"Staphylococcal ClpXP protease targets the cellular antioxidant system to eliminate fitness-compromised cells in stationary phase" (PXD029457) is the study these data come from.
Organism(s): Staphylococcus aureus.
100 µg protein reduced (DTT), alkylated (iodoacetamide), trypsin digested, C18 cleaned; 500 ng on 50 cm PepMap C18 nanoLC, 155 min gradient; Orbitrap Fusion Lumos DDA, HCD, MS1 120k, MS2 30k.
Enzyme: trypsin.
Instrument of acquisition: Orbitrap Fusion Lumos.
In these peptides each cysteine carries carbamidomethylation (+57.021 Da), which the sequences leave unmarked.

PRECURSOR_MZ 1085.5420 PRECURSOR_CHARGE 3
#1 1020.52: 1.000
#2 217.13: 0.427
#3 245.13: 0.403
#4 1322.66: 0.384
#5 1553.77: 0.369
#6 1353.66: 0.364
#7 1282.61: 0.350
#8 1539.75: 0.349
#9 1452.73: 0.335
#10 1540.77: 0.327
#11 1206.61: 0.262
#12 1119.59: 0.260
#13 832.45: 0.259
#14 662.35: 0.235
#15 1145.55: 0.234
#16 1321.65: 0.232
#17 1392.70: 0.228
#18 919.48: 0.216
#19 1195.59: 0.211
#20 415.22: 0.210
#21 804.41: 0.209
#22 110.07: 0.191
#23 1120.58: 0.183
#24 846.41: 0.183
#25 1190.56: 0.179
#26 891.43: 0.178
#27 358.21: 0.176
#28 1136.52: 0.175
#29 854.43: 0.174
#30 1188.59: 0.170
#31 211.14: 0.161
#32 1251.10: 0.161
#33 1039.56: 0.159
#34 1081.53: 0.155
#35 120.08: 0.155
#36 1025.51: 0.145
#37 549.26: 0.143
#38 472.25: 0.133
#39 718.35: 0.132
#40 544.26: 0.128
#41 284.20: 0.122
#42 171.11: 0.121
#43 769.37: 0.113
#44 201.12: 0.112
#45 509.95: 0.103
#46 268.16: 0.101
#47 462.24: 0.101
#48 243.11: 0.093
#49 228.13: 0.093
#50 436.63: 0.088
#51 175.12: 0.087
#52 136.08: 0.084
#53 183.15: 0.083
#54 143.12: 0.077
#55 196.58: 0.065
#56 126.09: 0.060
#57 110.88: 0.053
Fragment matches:
175.12	y1 +R
549.26	y5
662.35	y6 +I
832.45	y8 +GI
919.48	y9 +S
1020.52	y10 +T
1119.59	y11 +V
1206.61	y12 +S
1321.65	y13 +N(deam)
1392.70	y14 +A
1539.75	y15 +F
228.13	b2 +VQ
268.16	internal PLG
284.20	internal LGL
120.08	imm F
First choice: VQTGDSVFAMGNPLGLQFAN(deam)SVTSGIISASER, good, 90%
Modified residues: deamidation on N20
Formula: C140H224N38O49S
Precursor error: +3.6 ppm
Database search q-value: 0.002
Order not shown by the fragments: V1-Q2, T3-Q17, G25-I26, S28-E31